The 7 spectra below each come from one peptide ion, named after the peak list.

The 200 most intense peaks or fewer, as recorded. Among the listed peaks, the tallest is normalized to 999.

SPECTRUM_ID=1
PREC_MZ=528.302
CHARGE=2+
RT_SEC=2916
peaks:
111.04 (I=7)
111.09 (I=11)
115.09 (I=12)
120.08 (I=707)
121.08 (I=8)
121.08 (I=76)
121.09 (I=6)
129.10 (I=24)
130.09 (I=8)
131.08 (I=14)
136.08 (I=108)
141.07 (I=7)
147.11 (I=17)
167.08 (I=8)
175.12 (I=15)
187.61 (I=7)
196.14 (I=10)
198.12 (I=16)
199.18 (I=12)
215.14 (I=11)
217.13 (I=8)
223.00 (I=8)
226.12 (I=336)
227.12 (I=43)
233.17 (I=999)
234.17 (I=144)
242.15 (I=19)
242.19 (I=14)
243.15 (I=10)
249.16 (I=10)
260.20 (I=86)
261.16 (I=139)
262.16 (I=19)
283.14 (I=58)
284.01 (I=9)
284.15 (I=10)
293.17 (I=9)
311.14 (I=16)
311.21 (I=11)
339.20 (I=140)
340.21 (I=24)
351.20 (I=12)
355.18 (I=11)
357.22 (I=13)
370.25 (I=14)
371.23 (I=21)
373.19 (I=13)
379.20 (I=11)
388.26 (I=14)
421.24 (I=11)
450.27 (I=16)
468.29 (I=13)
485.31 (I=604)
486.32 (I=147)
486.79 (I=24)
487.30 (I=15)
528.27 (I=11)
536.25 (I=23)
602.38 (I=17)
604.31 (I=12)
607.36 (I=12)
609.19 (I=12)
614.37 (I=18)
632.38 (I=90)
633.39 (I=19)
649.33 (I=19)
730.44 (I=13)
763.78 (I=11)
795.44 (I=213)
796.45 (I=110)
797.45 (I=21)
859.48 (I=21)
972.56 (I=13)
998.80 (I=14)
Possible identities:
1) FIYFPQIK, 0.99
Peak labels:
- y1, 147.11
- y2, 260.20
- y3, 388.26
- y4, 485.31
- y5, 632.38
- y6, 795.44
- b2, 261.16
- y1-H2O, 129.10
- y1-NH3, 130.09
- y2-H2O, 242.19
- y3-H2O, 370.25
- y3-NH3, 371.23
- a2, 233.17
- internal PQ-CO, 198.12
- internal PQ, 226.12
- internal QI, 242.15
- internal YF-CO, 283.14
- internal YF, 311.14
- internal PQI, 339.20
- internal FPQ, 373.19
- internal YFPQ, 536.25
- F immonium, 120.08
- Y immonium, 136.08
- F immonium 13C, 121.08
- internal PQ 13C, 227.12
- a2 13C, 234.17
- b2 13C, 262.16
- internal YF-CO 13C, 284.15
- internal PQI 13C, 340.21
- y4 13C, 486.32
- y5 13C, 633.39
- y6 13C, 796.45
- y6 13C2, 797.45

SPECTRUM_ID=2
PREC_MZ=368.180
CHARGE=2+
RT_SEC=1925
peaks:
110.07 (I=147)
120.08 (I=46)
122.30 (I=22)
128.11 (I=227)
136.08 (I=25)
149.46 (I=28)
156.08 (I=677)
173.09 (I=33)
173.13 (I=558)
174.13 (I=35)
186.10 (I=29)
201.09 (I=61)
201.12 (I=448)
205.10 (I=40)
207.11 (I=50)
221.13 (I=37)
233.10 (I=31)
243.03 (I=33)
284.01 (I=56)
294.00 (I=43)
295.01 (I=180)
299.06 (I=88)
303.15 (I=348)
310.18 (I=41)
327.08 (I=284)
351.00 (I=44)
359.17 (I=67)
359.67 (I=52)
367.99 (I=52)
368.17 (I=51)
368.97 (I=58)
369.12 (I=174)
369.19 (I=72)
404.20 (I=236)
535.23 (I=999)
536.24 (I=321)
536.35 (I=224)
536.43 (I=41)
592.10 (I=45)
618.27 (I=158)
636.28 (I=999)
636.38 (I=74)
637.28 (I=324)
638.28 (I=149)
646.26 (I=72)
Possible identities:
1) VTMTFH, 0.99
Peak labels:
- y1, 156.08
- y2, 303.15
- y3, 404.20
- y4, 535.23
- y5, 636.28
- b2, 201.12
- y5-H2O, 618.27
- a2, 173.13
- precursor-H2O^2, 359.17
- internal TM-CO, 205.10
- internal TM, 233.10
- H immonium, 110.07
- F immonium, 120.08
- a2 13C, 174.13
- precursor-H2O^2 13C, 359.67
- y4 13C, 536.24
- y5 13C, 637.28
- y5 13C2, 638.28

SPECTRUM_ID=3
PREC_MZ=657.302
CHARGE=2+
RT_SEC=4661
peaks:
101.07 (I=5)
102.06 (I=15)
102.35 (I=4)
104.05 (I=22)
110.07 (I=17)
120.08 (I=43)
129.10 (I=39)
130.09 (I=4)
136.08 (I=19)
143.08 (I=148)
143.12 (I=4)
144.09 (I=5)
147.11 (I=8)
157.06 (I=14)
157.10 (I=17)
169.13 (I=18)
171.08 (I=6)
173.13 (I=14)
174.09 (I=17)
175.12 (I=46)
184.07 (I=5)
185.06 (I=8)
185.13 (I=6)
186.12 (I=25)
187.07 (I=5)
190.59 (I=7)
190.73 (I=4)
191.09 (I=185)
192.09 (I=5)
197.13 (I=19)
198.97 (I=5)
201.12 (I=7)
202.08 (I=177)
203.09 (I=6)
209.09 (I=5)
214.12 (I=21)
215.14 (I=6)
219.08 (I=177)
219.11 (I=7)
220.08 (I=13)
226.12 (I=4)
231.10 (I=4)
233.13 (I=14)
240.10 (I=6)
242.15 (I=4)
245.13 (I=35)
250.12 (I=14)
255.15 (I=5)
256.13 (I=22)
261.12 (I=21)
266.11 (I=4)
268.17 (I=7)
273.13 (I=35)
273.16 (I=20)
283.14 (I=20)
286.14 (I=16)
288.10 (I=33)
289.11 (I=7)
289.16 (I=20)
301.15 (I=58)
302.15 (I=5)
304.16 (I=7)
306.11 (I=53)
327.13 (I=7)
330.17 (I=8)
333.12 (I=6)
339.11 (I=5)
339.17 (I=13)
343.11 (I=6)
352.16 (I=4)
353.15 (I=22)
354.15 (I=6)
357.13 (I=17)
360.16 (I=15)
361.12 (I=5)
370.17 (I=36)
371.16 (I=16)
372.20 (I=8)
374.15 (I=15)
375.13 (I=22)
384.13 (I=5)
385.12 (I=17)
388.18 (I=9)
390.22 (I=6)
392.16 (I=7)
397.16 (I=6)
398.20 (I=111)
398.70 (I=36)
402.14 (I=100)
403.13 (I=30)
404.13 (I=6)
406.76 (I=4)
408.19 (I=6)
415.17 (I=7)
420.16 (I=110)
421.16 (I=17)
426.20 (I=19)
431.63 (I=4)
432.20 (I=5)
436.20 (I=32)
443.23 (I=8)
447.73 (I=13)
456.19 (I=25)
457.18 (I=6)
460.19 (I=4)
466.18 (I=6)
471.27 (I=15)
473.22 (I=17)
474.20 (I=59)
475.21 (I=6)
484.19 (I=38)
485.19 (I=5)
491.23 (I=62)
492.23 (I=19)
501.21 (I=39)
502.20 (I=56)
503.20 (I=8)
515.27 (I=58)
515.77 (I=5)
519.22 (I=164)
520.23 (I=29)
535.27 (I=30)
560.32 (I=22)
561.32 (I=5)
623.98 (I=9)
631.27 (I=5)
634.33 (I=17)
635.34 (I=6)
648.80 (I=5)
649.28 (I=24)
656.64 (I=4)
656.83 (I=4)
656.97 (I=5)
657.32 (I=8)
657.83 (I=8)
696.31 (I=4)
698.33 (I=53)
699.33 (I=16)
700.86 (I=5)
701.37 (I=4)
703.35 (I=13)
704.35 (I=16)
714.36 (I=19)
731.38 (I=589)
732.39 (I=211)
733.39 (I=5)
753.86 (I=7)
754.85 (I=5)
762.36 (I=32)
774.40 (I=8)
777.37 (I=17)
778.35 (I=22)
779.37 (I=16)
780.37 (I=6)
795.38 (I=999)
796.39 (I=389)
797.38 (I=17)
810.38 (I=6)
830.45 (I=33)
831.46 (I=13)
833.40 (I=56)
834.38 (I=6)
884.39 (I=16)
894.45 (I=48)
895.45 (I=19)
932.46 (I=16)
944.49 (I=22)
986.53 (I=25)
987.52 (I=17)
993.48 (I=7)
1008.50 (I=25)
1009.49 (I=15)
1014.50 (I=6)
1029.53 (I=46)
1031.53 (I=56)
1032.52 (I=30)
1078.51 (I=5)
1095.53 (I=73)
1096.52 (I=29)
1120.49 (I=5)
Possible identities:
1) SMSNVPYVM[Oxidation]NR, 0.99
Peak labels:
- y1, 175.12
- y2, 289.16
- y3, 436.20
- y4, 535.27
- y5, 698.33
- y6, 795.38
- y6^2, 398.20
- y7, 894.45
- y7^2, 447.73
- y8, 1008.50
- y9, 1095.53
- b2, 219.08
- b3, 306.11
- b4, 420.16
- b5, 519.22
- y3-CH4SO, 372.20
- y4-CH4SO, 471.27
- y5-CH4SO, 634.33
- y6-CH4SO, 731.38
- y6-NH3, 778.35
- y7-CH4SO, 830.45
- y8-CH4SO, 944.49
- y9-CH4SO, 1031.53
- y9-NH3, 1078.51
- b3-H2O, 288.10
- b4-H2O, 402.14
- b4-NH3, 403.13
- b5-H2O, 501.21
- b5-NH3, 502.20
- a2, 191.09
- a4, 392.16
- a5, 491.23
- precursor-NH3^2, 648.80
- internal VP-CO, 169.13
- internal SN-CO, 174.09
- internal SN-H2O, 184.07
- internal NV-CO, 186.12
- internal VP, 197.13
- internal SN, 202.08
- internal NV, 214.12
- internal PY-CO, 233.13
- internal PY, 261.12
- internal SNV-H2O, 283.14
- internal SNV, 301.15
- internal MSN, 333.12
- M immonium, 104.05
- Y immonium, 136.08
- a2 13C, 192.09
- internal SN 13C, 203.09
- b2 13C, 220.08
- internal SNV 13C, 302.15
- y6^2 13C, 398.70
- b4-NH3 13C, 404.13
- b4 13C, 421.16
- a5 13C, 492.23
- b5-NH3 13C, 503.20
- b5 13C, 520.23
- y5-CH4SO 13C, 635.34
- y5 13C, 699.33
- y6-CH4SO 13C, 732.39
- y6-CH4SO 13C2, 733.39
- y6 13C, 796.39
- y6 13C2, 797.38
- y7-CH4SO 13C, 831.46
- y7 13C, 895.45
- y9-CH4SO 13C, 1032.52

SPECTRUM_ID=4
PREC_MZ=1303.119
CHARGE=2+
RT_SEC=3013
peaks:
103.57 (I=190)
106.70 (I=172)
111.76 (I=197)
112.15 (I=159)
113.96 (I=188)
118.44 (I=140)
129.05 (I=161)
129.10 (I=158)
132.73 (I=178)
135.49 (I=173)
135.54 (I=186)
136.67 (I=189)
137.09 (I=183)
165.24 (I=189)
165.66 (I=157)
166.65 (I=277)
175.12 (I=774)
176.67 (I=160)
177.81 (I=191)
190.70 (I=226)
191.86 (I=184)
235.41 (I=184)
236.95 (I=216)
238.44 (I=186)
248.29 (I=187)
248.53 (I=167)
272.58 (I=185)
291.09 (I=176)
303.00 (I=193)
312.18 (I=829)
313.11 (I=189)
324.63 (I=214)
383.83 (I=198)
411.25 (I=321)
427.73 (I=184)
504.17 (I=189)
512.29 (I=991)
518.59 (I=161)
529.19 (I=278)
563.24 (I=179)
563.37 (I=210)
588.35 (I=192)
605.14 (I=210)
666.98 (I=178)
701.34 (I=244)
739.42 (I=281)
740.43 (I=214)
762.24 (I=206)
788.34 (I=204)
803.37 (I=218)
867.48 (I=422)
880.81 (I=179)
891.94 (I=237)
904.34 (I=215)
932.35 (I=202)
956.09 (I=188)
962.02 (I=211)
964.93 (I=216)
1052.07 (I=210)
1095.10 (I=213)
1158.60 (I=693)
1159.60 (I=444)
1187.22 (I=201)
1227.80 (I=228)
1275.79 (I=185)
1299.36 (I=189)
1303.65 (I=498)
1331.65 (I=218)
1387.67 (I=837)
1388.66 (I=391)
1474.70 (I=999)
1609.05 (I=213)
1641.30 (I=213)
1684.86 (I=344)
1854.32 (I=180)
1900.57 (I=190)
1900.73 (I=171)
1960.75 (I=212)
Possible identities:
1) LFGTDGTDNPLSGGDQYQNITVHR, 0.90
Peak labels:
- y1, 175.12
- y2, 312.18
- y3, 411.25
- y4, 512.29
- y6, 739.42
- y7, 867.48
- y9, 1158.60
- y12, 1387.67
- y13, 1474.70
- y15, 1684.86
- y9 13C, 1159.60

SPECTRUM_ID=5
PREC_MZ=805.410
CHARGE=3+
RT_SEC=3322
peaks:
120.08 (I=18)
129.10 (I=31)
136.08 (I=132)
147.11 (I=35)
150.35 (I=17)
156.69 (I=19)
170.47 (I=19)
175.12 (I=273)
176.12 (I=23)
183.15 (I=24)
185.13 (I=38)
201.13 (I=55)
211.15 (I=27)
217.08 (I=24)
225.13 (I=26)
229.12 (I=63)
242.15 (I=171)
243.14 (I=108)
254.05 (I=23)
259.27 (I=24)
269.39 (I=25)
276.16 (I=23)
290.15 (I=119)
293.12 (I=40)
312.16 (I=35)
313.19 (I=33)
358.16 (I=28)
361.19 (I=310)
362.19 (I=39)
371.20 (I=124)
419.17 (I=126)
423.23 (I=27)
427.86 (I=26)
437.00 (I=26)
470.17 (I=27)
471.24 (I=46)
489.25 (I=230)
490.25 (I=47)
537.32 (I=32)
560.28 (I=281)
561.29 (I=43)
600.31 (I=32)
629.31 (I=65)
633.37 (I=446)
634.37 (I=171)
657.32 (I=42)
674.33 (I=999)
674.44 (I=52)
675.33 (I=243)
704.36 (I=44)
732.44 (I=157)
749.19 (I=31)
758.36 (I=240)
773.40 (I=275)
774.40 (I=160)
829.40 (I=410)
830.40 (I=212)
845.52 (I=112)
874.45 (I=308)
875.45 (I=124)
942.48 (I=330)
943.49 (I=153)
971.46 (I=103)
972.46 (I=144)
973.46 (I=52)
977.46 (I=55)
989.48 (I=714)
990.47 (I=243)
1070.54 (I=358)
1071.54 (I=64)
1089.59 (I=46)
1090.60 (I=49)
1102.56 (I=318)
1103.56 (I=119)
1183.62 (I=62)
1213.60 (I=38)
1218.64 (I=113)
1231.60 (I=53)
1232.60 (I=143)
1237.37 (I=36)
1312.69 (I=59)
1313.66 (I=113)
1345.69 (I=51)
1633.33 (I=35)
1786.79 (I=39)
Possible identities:
1) RM[Oxidation]DPLEAIQLELDTVNAQADR, 0.99
Peak labels:
- y1, 175.12
- y2, 290.15
- y3, 361.19
- y4, 489.25
- y5, 560.28
- y6, 674.33
- y7, 773.40
- y8, 874.45
- y9, 989.48
- y10, 1102.56
- y11, 1231.60
- b3, 419.17
- b5, 629.31
- b6, 758.36
- b7, 829.40
- b8, 942.48
- b9, 1070.54
- b10, 1183.62
- y9-H2O, 971.46
- y11-H2O, 1213.60
- internal PL-CO, 183.15
- internal AI, 185.13
- internal TV, 201.13
- internal PL, 211.15
- internal DT, 217.08
- internal LE-H2O, 225.13
- internal LD, 229.12
- internal IQ, 242.15
- internal LE, 243.14
- internal AIQ, 313.19
- internal ELD, 358.16
- internal QLE, 371.20
- y3 13C, 362.19
- y4 13C, 490.25
- y5 13C, 561.29
- y6 13C, 675.33
- y7 13C, 774.40
- b7 13C, 830.40
- y8 13C, 875.45
- b8 13C, 943.49
- y9 13C, 990.47
- b9 13C, 1071.54
- y10 13C, 1103.56

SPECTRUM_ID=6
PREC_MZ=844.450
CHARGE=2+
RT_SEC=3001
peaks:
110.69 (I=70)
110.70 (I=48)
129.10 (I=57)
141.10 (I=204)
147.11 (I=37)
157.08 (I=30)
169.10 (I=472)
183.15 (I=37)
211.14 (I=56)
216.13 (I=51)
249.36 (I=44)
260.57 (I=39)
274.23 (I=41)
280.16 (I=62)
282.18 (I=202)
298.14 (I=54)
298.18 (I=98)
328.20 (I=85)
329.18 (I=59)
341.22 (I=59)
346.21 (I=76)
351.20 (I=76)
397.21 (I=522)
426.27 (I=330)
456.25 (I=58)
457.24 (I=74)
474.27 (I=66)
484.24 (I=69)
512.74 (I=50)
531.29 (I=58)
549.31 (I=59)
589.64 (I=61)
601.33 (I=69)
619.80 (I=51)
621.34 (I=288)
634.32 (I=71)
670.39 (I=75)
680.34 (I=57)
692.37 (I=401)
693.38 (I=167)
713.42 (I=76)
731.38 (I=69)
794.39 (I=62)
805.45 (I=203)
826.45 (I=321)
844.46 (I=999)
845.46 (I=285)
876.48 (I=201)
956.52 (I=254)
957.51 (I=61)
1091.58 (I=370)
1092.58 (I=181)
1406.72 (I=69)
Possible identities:
1) PALDSLSQAIAFQQAK, 0.99
Peak labels:
- y1, 147.11
- y3, 346.21
- y4, 474.27
- y5, 621.34
- y6, 692.37
- y7, 805.45
- y8, 876.48
- y10, 1091.58
- y13, 1406.72
- b2, 169.10
- b3, 282.18
- b4, 397.21
- b5, 484.24
- y1-H2O, 129.10
- y3-H2O, 328.20
- y3-NH3, 329.18
- y4-H2O, 456.25
- y4-NH3, 457.24
- b8-H2O, 794.39
- a2, 141.10
- y6 13C, 693.38
- y10 13C, 1092.58

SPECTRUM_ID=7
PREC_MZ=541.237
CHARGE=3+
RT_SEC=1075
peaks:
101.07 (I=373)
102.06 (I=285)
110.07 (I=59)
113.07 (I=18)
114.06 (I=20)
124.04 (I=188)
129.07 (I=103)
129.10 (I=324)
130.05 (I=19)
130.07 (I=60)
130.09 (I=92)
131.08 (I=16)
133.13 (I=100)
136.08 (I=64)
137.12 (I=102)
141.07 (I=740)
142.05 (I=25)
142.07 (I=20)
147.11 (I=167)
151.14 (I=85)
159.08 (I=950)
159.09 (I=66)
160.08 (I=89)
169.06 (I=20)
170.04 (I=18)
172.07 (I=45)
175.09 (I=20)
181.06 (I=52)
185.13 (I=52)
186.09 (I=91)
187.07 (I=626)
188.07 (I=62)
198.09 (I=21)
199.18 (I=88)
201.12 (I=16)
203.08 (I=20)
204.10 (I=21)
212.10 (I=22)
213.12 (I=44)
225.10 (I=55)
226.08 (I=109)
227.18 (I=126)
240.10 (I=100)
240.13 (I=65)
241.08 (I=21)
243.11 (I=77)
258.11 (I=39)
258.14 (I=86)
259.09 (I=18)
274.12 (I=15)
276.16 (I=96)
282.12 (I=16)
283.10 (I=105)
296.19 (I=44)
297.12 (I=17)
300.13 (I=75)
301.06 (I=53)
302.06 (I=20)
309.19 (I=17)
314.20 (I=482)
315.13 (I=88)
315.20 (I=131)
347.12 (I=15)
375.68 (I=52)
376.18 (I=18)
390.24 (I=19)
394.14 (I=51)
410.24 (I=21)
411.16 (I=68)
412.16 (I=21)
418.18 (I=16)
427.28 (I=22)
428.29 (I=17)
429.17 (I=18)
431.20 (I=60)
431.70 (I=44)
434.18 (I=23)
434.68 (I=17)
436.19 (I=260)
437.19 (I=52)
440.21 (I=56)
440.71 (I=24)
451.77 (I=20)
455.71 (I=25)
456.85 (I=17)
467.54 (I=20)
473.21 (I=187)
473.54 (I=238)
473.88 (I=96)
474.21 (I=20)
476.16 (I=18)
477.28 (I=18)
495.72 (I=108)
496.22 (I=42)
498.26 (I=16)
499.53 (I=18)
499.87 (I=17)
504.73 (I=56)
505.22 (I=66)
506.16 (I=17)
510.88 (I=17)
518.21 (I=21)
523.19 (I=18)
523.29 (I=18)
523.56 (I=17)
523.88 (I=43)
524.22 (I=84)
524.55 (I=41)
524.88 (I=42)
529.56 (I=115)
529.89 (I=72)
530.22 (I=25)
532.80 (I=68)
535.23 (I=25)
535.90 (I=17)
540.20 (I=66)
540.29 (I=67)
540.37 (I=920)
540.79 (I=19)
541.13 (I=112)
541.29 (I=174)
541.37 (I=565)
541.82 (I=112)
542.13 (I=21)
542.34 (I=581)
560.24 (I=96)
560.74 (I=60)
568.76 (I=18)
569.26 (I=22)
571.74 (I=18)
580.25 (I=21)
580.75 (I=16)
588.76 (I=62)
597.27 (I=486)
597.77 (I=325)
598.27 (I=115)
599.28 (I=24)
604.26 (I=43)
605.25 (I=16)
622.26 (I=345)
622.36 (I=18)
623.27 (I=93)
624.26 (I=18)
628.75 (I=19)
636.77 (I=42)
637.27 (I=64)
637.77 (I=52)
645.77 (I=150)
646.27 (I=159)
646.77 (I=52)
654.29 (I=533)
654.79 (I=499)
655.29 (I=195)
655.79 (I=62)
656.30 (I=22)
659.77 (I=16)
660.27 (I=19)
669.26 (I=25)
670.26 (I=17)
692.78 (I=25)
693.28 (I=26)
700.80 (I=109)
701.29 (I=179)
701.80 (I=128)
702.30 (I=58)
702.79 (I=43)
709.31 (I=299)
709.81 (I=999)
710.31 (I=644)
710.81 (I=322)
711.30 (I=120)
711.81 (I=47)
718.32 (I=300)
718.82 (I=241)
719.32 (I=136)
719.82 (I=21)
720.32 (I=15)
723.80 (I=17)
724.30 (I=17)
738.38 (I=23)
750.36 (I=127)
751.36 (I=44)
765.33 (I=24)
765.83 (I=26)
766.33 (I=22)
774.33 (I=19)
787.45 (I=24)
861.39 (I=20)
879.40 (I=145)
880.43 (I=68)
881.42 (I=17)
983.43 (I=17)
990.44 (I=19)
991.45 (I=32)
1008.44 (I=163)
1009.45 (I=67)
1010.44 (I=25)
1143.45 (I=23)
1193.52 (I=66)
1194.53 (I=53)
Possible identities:
1) GEQNGQEEKWC[Carbamidomethyl]EK, 0.99
Peak labels:
- y1, 147.11
- y2, 276.16
- y3, 436.19
- y4, 622.26
- y5, 750.36
- y5^2, 375.68
- y6, 879.40
- y6^2, 440.21
- y7, 1008.44
- y7^2, 504.73
- y8^2, 568.76
- y9, 1193.52
- y9^2, 597.27
- y10^2, 654.29
- y11^2, 718.32
- b2, 187.07
- b3, 315.13
- b4, 429.17
- y1-H2O, 129.10
- y1-NH3, 130.09
- y2-H2O, 258.14
- y3-H2O, 418.18
- y6-H2O, 861.39
- y6-H2O^2, 431.20
- y7-H2O, 990.44
- y7-H2O^2, 495.72
- y8-NH3^2, 560.24
- y9-NH3^2, 588.76
- y10-NH3^2, 645.77
- y11-H2O^2, 709.31
- y11-NH3^2, 709.81
- y12-NH3^2, 774.33
- b2-H2O, 169.06
- b3-H2O, 297.12
- b4-H2O, 411.16
- a2, 159.08
- precursor-H2O^3, 535.23
- internal NG, 172.07
- internal GQ, 186.09
- internal EQ-H2O, 240.10
- internal EE-H2O, 241.08
- internal QN, 243.11
- internal EQ, 258.11
- internal EE, 259.09
- internal QNG, 300.13
- internal WC[Carbamidomethyl], 347.12
- internal WC[Carbamidomethyl]E, 476.16
- Q immonium, 101.07
- E immonium, 102.06
- W immonium, 159.09
- a2 13C, 160.08
- b2 13C, 188.07
- y6-H2O^2 13C, 431.70
- y3 13C, 437.19
- y6^2 13C, 440.71
- y7-H2O^2 13C, 496.22
- y8-NH3^2 13C, 560.74
- y8^2 13C, 569.26
- y9^2 13C, 597.77
- y9^2 13C2, 598.27
- y4 13C, 623.27
- y10-NH3^2 13C, 646.27
- y10-NH3^2 13C2, 646.77
- y10^2 13C, 654.79
- y10^2 13C2, 655.29
- y10^2 13C3, 655.79
- y11-NH3^2 13C, 710.31
- y11-NH3^2 13C2, 710.81
- y11^2 13C, 718.82
- y11^2 13C2, 719.32
- y11^2 13C3, 719.82
- y5 13C, 751.36
- y7 13C, 1009.45
- y7 13C2, 1010.44
- y9 13C, 1194.53

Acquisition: Sample origin: Homo sapiens. Frag. method: HCD.